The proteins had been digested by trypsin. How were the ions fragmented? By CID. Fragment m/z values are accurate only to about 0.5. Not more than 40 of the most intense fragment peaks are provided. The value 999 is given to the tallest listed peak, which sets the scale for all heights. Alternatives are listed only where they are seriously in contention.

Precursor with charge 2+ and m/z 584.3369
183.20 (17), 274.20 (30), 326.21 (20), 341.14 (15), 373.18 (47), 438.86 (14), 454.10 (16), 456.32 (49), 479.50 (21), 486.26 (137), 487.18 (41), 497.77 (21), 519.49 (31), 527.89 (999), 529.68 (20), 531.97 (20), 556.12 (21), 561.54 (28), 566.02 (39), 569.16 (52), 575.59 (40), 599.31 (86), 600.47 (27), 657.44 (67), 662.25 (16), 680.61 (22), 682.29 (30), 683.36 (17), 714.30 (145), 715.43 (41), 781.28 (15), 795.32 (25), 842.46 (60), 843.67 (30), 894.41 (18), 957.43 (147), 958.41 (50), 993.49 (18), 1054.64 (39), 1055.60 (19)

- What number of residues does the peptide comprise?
  Residue count: 10.

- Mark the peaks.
  274.20 y2 | 373.18 y3 | 486.26 y4 | 487.18 y4 13C | 527.89 y9++ | 569.16 b5 | 599.31 y5 | 600.47 y5 13C | 682.29 b6 | 683.36 b6 13C | 714.30 y6 | 715.43 y6 13C | 795.32 b7 | 842.46 y7 | 894.41 b8 | 957.43 y8 | 958.41 y8 13C | 993.49 b9 | 1054.64 y9 | 1055.60 y9 13C

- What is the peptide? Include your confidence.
  #1 LPDQDILVVR	99%

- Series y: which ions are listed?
  y2, y3, y4, y5, y6, y7, y8 and y9.

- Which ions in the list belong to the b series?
  b5, b6, b7, b8 and b9.

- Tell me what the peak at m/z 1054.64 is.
  The signal at m/z 1054.64 is annotated y9: the last 9 residues (PDQDILVVR), charge 1+.

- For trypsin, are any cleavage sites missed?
  No site was missed.